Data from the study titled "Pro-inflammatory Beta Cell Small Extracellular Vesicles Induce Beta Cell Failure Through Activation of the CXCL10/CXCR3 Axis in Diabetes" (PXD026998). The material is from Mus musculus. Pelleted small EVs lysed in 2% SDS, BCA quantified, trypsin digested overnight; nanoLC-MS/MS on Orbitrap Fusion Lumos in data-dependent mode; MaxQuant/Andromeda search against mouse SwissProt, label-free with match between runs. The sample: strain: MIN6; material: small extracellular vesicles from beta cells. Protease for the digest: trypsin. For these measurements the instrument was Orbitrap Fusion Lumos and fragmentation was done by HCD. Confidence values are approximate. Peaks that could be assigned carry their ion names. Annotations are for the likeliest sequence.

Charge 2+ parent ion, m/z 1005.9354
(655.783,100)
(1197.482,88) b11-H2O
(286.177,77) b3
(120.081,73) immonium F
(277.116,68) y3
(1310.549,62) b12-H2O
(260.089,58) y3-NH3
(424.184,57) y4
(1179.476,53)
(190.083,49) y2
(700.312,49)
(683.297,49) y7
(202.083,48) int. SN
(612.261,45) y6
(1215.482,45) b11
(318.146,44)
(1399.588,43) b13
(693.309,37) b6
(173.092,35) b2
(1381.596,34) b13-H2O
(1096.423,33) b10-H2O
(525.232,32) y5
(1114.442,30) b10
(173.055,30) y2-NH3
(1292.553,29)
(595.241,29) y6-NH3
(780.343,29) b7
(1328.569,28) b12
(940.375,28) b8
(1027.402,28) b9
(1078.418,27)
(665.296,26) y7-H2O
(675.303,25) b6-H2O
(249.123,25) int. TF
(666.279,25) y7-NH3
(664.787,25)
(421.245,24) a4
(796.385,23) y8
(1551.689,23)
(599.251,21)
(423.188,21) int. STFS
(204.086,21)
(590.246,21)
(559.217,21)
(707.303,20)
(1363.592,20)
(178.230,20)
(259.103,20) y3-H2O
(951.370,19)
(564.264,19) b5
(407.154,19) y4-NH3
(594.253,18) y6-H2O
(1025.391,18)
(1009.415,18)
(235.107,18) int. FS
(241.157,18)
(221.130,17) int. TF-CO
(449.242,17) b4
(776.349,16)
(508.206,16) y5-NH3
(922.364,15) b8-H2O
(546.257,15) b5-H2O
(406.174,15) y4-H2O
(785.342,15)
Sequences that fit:
#1 TALYDESC(cam)SSTLASTFSNG	99%
PTMs: carbamidomethylation on C8
Mass error: +1.9 ppm
Matched intensity: 71%
Bonds covered: 16 of 18
Source protein: Neuroendocrine convertase 2 (Pcsk2, P21661)
Organism: Mus musculus
Specificity: one end was not made by the enzyme